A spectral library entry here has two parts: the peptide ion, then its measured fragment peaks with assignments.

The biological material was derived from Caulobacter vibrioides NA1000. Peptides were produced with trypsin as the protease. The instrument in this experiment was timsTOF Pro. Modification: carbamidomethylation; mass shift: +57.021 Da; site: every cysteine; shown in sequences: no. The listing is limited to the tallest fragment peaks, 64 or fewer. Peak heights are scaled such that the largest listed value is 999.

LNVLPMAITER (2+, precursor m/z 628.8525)
(1047.629 m/z, 12)
(1029.573 m/z, 69) [y9]
(933.464 m/z, 10)
(931.485 m/z, 36)
(930.533 m/z, 15)
(930.507 m/z, 156) [y8]
(916.483 m/z, 12)
(903.505 m/z, 10)
(862.407 m/z, 12)
(819.404 m/z, 25)
(818.507 m/z, 16)
(817.450 m/z, 24)
(817.426 m/z, 37)
(817.422 m/z, 999) [y7]
(817.333 m/z, 10)
(815.419 m/z, 10)
(800.398 m/z, 12) [y7-NH3]
(721.363 m/z, 28)
(720.371 m/z, 26) [y6]
(714.853 m/z, 11)
(620.339 m/z, 14) [p-NH3++]
(615.328 m/z, 13)
(591.639 m/z, 12)
(589.327 m/z, 53) [y5]
(562.977 m/z, 12)
(539.809 m/z, 15)
(539.309 m/z, 11)
(536.265 m/z, 13)
(535.242 m/z, 12)
(518.292 m/z, 27) [y4]
(516.283 m/z, 10)
(512.250 m/z, 11)
(482.295 m/z, 13)
(465.759 m/z, 40) [y8++]
(442.309 m/z, 13)
(440.285 m/z, 95) [b4]
(439.722 m/z, 16)
(415.216 m/z, 13) [internal-AITE]
(412.290 m/z, 80) [a4]
(405.210 m/z, 10) [y3]
(391.735 m/z, 18)
(371.116 m/z, 10)
(357.201 m/z, 12)
(327.198 m/z, 222) [b3]
(311.178 m/z, 11)
(282.178 m/z, 28)
(229.157 m/z, 12)
(228.133 m/z, 82) [b2]
Confidence in the match: very strong, 99%

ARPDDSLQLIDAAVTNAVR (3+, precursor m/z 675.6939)
(1109.585 m/z, 269) [b10]
(1029.567 m/z, 109) [y10]
(998.537 m/z, 36)
(998.511 m/z, 139)
(996.510 m/z, 836) [b9]
(976.910 m/z, 36)
(926.516 m/z, 34)
(916.482 m/z, 543) [y9]
(883.425 m/z, 999) [b8]
(801.456 m/z, 311) [y8]
(767.815 m/z, 49)
(755.369 m/z, 332) [b7]
(743.665 m/z, 37)
(736.333 m/z, 39)
(730.450 m/z, 38)
(730.417 m/z, 477) [y7]
(722.784 m/z, 46)
(685.992 m/z, 33)
(683.866 m/z, 67)
(661.380 m/z, 68)
(660.398 m/z, 64)
(659.377 m/z, 533) [y6]
(648.832 m/z, 158)
(648.334 m/z, 83) [b12++]
(643.284 m/z, 122)
(642.329 m/z, 48)
(642.300 m/z, 91)
(642.280 m/z, 52) [b6]
(640.276 m/z, 34)
(639.819 m/z, 38) [b12-NH3++]
(639.322 m/z, 33) [b12-H2O++]
(627.304 m/z, 97)
(624.267 m/z, 74) [b6-H2O]
(613.314 m/z, 135)
(607.260 m/z, 40)
(604.300 m/z, 72) [b11-NH3++]
(596.349 m/z, 71)
(596.077 m/z, 54)
(573.781 m/z, 43)
(571.262 m/z, 39)
(570.301 m/z, 42)
(560.312 m/z, 732) [y5]
(541.300 m/z, 38)
(535.741 m/z, 34)
(530.673 m/z, 39)
(513.250 m/z, 36)
(500.265 m/z, 65)
(499.280 m/z, 39)
(490.734 m/z, 51)
(470.255 m/z, 34)
(459.749 m/z, 34)
(459.266 m/z, 68) [y4]
(458.229 m/z, 42)
(428.216 m/z, 57)
(369.683 m/z, 34)
(368.236 m/z, 33)
(364.187 m/z, 46)
(356.704 m/z, 84) [y7-H2O++]
(345.218 m/z, 49) [y3]
(342.205 m/z, 133)
(341.141 m/z, 39)
(325.182 m/z, 34)
(321.645 m/z, 36) [b6++]
(298.678 m/z, 45)
Confidence in the match: very strong, 99%

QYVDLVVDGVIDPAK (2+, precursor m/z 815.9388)
(1629.863 m/z, 676)
(1612.858 m/z, 999)
(1340.741 m/z, 129) [y13 M+1]
(1339.727 m/z, 90) [y13]
(1240.676 m/z, 266) [y12]
(1126.667 m/z, 52)
(1088.564 m/z, 53) [b10]
(1012.566 m/z, 383) [y10]
(913.540 m/z, 97)
(913.493 m/z, 752) [y9]
(830.427 m/z, 50)
(801.484 m/z, 56)
(800.416 m/z, 174) [b7-NH3]
(799.439 m/z, 60) [b7-H2O]
(772.412 m/z, 42)
(757.358 m/z, 135)
(725.873 m/z, 45)
(718.374 m/z, 165) [b6]
(718.337 m/z, 48)
(701.351 m/z, 240) [b6-NH3]
(699.397 m/z, 189) [y7]
(689.372 m/z, 81)
(679.340 m/z, 50)
(673.345 m/z, 85)
(655.345 m/z, 72)
(642.384 m/z, 111) [y6]
(620.308 m/z, 80)
(619.314 m/z, 110) [b5]
(602.281 m/z, 513) [b5-NH3]
(601.335 m/z, 46)
(599.302 m/z, 63)
(591.312 m/z, 184) [a5]
(574.299 m/z, 64)
(574.285 m/z, 253)
(563.323 m/z, 46) [y11++]
(557.281 m/z, 44)
(549.751 m/z, 46)
(543.309 m/z, 42) [y5]
(540.262 m/z, 49)
(520.280 m/z, 41)
(506.225 m/z, 107) [b4]
(491.243 m/z, 59)
(491.197 m/z, 74)
(489.195 m/z, 382) [b4-NH3]
(488.221 m/z, 63) [b4-H2O]
(443.190 m/z, 53)
(430.226 m/z, 187) [y4]
(429.315 m/z, 40)
(427.257 m/z, 63)
(406.151 m/z, 49)
(391.196 m/z, 41) [b3]
(375.190 m/z, 50)
(374.172 m/z, 136) [b3-NH3]
(357.210 m/z, 45)
(342.212 m/z, 54)
(315.199 m/z, 172) [y3]
(309.131 m/z, 45)
(295.123 m/z, 50)
(292.125 m/z, 364) [b2]
(272.121 m/z, 54) [internal-VDG]
(264.131 m/z, 74) [a2]
(263.135 m/z, 42)
(246.117 m/z, 101)
(218.143 m/z, 42)
Confidence in the match: very strong, 99%

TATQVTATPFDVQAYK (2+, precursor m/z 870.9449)
(1742.887 m/z, 826)
(1739.866 m/z, 847)
(1722.871 m/z, 679)
(1705.870 m/z, 97)
(1568.797 m/z, 162) [y14]
(1449.735 m/z, 110) [y13-H2O]
(1449.722 m/z, 115)
(1339.692 m/z, 127) [y12]
(1339.686 m/z, 250)
(1241.621 m/z, 552)
(1240.618 m/z, 342) [y11]
(1222.609 m/z, 106) [y11-H2O]
(1148.560 m/z, 182)
(1139.572 m/z, 246) [y10]
(1072.535 m/z, 105)
(1068.532 m/z, 683) [y9]
(968.526 m/z, 101)
(967.486 m/z, 999) [y8]
(863.458 m/z, 83)
(780.387 m/z, 153)
(776.890 m/z, 65)
(774.398 m/z, 553) [b8]
(756.386 m/z, 414) [b8-H2O]
(738.382 m/z, 167)
(734.379 m/z, 135) [y13++]
(729.880 m/z, 160)
(723.362 m/z, 75) [y6]
(683.383 m/z, 152)
(673.349 m/z, 428) [b7]
(671.375 m/z, 55)
(661.840 m/z, 63) [y12-NH3++]
(658.316 m/z, 143) [internal-PFDVQA]
(655.337 m/z, 443) [b7-H2O]
(637.317 m/z, 199)
(620.807 m/z, 75) [y11++]
(611.314 m/z, 60)
(602.312 m/z, 329) [b6]
(596.345 m/z, 222)
(584.301 m/z, 283) [b6-H2O]
(574.313 m/z, 66)
(567.286 m/z, 90)
(566.290 m/z, 92)
(557.284 m/z, 234)
(549.266 m/z, 68)
(538.269 m/z, 156)
(535.274 m/z, 64)
(508.268 m/z, 142)
(502.258 m/z, 62)
(501.265 m/z, 560) [b5]
(484.233 m/z, 232) [b5-NH3]
(483.267 m/z, 114)
(483.251 m/z, 384) [b5-H2O]
(473.269 m/z, 223) [a5]
(466.229 m/z, 110)
(448.217 m/z, 63)
(428.213 m/z, 74)
(412.213 m/z, 109)
(402.194 m/z, 506) [b4]
(400.219 m/z, 108) [internal-ATQV]
(384.181 m/z, 218) [b4-H2O]
(381.209 m/z, 94) [y3]
(374.201 m/z, 73) [a4]
(329.181 m/z, 94) [internal-TQV]
(310.173 m/z, 74) [y2]
Confidence in the match: very strong, 99%